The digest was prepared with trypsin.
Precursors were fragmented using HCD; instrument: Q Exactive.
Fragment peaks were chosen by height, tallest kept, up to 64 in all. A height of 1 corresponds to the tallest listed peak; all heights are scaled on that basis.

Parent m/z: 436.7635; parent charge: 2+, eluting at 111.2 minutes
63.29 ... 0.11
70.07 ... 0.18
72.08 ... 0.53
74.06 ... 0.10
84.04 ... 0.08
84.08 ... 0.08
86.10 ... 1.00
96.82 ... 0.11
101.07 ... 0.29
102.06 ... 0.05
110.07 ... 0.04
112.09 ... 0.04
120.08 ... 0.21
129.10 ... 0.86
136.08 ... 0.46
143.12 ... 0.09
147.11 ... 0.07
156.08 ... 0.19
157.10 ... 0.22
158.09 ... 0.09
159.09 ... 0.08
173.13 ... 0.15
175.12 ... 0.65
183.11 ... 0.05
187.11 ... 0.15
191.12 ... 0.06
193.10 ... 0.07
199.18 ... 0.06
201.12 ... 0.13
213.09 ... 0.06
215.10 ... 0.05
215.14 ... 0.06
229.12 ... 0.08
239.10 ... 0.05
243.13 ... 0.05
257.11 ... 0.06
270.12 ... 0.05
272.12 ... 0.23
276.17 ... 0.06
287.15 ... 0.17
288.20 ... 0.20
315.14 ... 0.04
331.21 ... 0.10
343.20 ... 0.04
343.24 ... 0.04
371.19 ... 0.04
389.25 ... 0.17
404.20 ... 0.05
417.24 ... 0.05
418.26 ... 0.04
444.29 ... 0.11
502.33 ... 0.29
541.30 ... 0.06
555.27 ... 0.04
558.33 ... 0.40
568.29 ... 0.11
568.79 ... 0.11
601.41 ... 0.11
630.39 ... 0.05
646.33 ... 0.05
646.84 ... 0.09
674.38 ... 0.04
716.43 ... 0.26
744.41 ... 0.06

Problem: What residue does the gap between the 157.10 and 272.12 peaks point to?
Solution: A residue mass of 115.03, that of aspartate (D), matches the observed gap of 115.02.

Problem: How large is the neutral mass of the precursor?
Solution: That works out to 871.512 Da: (m/z − 1.00728) × 2.

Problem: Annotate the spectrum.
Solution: 175.12 y1 | 276.17 y2 | 389.25 y3 | 502.33 y4 | 601.41 y5 | 716.43 y6 | 157.10 b2 | 272.12 b3 | 371.19 b4 | 158.09 y1-NH3 | 129.10 a2 | 343.20 a4 | 187.11 internal VD-CO | 215.10 internal VD | 215.14 internal LT | 72.08 immonium V | 74.06 immonium T | 86.10 immonium L/I | 112.09 immonium R-NH3

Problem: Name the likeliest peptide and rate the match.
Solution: GVDVLLTR
Estimated confidence: high, 99%
Runners-up: -

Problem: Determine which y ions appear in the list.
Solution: y1, y2, y3, y4, y5 and y6.

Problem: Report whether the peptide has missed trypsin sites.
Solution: No missed sites.

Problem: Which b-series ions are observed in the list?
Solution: b2, b3 and b4.

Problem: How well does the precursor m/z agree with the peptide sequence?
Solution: Expected m/z 436.7636; deviation -0.3 ppm.